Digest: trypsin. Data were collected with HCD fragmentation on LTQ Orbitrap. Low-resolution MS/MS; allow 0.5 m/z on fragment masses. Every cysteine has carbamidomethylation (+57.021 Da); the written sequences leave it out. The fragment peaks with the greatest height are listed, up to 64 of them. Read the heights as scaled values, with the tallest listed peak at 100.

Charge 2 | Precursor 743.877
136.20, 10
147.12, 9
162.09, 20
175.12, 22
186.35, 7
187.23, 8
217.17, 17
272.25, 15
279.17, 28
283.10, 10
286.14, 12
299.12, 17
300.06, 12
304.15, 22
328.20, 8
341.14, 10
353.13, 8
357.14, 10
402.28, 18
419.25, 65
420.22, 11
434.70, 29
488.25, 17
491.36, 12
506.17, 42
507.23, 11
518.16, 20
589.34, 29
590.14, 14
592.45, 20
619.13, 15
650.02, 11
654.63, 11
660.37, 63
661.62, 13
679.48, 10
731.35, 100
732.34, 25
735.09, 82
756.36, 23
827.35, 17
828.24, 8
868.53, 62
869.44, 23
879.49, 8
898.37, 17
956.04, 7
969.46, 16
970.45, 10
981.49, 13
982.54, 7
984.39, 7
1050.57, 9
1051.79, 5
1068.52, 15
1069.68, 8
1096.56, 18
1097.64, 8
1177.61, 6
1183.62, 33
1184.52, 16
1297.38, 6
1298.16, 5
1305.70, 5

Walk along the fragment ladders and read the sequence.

The uncharged mass of the precursor at m/z 743.877 (2+) is 1485.739 Da.

y series, C-terminal end first, starting from the mass of water plus a proton (19.018):
y1 175.12: +156.10 = R
y3 419.25: +244.13 = tentatively D + E, or F + P, or L/I + M, or M(+15.99) + P, order unknown
y4 518.16: +98.91 = V
y5 589.34: +71.18 = A
y6 660.37: +71.03 = A
y7 731.35: +70.98 = A
y8 868.53: +137.18 = H
y9 981.49: +112.96 = L/I
y10 1096.56: +115.07 = D
y11 1183.62: +87.06 = S
MH+ - last y ion: 303.13 = tentatively F + R, or M(+15.99) + R, order unknown

b ladder from the N-terminus, baseline proton = 1.007:
b2 304.15: +303.14 = tentatively F + R, or M(+15.99) + R, order unknown
b4 506.17: +202.02 = tentatively A + M, or D + S, or T + T, order unknown
b5 619.13: +112.96 = L/I
b6 756.36: +137.23 = H
b7 827.35: +70.99 = A
b8 898.37: +71.02 = A
b9 969.46: +71.09 = A
b10 1068.52: +99.06 = V
The whole peptide (MH+ - H2O) lies 400.22 above the last b ion, matching a gap, left open

So far the sequence reads [303.14 Da]SDLHAAAV[244.13 Da]R, with masses in place of the unread parts. L is written for L/I.

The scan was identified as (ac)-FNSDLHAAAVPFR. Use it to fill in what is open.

303.14 Da is (ac)-FN, whose residues add up to 303.122.
244.13 Da is PF, whose residues add up to 244.121.
Its calculated mass is 1485.736 Da, and the precursor gives 1485.739.

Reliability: strong
What each peak is: 731.35 is y7; 735.09 is precursor-H2O++; 419.25 is y3; 660.37 is y6; 868.53 is y8; 506.17 is b4; 1183.62 is y11; 434.70 is y8++; 589.34 is y5; 732.34 is y7 isotope; 869.44 is y8 isotope; 756.36 is b6; 175.12 is y1; 304.15 is b2; 592.45 is y11++; 162.09 is a1; 518.16 is y4; 402.28 is y3-NH3; 1096.56 is y10; 827.35 is b7; 898.37 is b8; 488.25 is b4-H2O; 969.46 is b9; 1184.52 is y11 isotope; 1068.52 is b10; 619.13 is b5; 590.14 is y5 isotope; 981.49 is y9; 491.36 is y9++; 286.14 is b2-H2O; 420.22 is y3 isotope; 507.23 is b4 isotope; 970.45 is b9 isotope; 1050.57 is b10-H2O; 828.24 is b7 isotope; 1069.68 is b10 isotope; 1097.64 is y10 isotope; 982.54 is y9 isotope